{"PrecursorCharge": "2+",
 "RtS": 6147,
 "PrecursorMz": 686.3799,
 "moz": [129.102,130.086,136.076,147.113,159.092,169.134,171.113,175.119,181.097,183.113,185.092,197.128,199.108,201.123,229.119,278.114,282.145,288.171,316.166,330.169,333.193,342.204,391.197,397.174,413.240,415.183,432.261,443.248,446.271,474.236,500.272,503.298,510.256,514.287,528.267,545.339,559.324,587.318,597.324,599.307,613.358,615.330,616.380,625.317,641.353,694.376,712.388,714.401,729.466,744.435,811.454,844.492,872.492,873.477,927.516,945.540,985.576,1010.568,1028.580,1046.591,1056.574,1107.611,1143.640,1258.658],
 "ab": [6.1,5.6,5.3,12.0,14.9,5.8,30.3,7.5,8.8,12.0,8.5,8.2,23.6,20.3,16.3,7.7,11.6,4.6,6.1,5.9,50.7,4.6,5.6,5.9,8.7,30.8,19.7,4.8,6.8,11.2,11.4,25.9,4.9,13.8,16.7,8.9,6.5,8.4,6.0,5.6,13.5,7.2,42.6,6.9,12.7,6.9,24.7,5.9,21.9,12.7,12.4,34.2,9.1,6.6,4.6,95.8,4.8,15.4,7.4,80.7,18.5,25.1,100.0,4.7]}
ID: LDPTTDILAVWK (confidence 99%)
PTMs: none | Formula: C64H102N14O19 | Mass error: +0.5 ppm | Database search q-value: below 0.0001 | Order not shown by the fragments: none
Peak assignments:
129.10	y1-H2O
130.09	y1-NH3
147.11	y1
159.09	W immonium
171.11	internal-AV
181.10	internal-PT-H2O
199.11	internal-PT
201.12	a2
229.12	b2
316.17	y2-NH3
330.17	internal-TDI
333.19	y2
342.20	internal-DIL
413.24	internal-DILA
415.18	internal-DPTT
432.26	y3
443.25	internal-TDIL
500.27	a5
503.30	y4
510.26	b5-H2O
528.27	b5
616.38	y5
641.35	internal-PTTDIL
729.47	y6
844.49	y7
945.54	y8
1028.58	y9-H2O
1046.59	y9
1143.64	y10
1258.66	y11

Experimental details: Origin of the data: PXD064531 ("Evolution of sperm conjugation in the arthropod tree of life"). Experimental condition: organism: Cuerna striata; material: spermatostyles (pooled from several males); extract: SDS-PAGE gel slice, in-gel tryptic digest; fraction: gel slice 3. The digesting enzyme was trypsin. The measurements were made on Orbitrap Fusion Lumos.